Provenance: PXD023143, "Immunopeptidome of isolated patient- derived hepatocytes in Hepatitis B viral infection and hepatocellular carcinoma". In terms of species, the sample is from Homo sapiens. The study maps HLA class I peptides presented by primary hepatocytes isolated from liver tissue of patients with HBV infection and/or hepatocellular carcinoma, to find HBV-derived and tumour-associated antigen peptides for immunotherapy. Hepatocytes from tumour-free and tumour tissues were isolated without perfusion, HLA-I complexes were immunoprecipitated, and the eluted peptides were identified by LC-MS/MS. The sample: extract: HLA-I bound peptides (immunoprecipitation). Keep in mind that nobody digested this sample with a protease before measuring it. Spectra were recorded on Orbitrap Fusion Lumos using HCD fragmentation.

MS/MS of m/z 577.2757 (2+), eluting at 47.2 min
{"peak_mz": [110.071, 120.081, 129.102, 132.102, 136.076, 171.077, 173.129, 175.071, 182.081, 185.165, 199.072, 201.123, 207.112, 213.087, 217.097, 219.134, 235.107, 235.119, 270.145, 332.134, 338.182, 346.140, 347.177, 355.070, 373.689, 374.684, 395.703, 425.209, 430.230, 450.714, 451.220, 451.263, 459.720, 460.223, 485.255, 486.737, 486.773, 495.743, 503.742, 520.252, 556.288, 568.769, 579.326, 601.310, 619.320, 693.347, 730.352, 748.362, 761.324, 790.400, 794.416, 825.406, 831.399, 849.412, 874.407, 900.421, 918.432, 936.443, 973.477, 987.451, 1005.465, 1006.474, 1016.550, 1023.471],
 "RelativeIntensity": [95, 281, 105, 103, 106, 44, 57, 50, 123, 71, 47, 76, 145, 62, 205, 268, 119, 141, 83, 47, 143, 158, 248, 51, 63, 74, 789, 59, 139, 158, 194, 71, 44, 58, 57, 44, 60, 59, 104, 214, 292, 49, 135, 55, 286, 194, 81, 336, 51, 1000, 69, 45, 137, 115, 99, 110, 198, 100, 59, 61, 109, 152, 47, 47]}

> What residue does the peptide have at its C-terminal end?
Residue: tyrosine (Y).

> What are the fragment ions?
110.071 imm(H), 120.081 imm(F), 136.076 imm(Y), 182.081 y1, 207.112 a2, 217.097 b2-H2O, 235.107 b2, 346.140 b3-H2O, 347.177 y5^2, 395.703 y6^2, 451.220 y7-H2O^2, 460.223 y7^2, 485.255 y3, 486.737 b8^2, 503.742 y8^2, 556.288 y4, 693.347 y5, 790.400 y6, 825.406 b7, 1006.474 y8

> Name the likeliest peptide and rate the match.
FSEPHARFY
How sure: firm, 99%
Probable co-eluting peptide: HPDAVVETSSL (2+), giving 132.102 y1, 219.134 y2, 235.119 b2, 520.252 b5, 619.320 b6, 748.362 b7, 849.412 b8, 936.443 b9, 1023.471 b10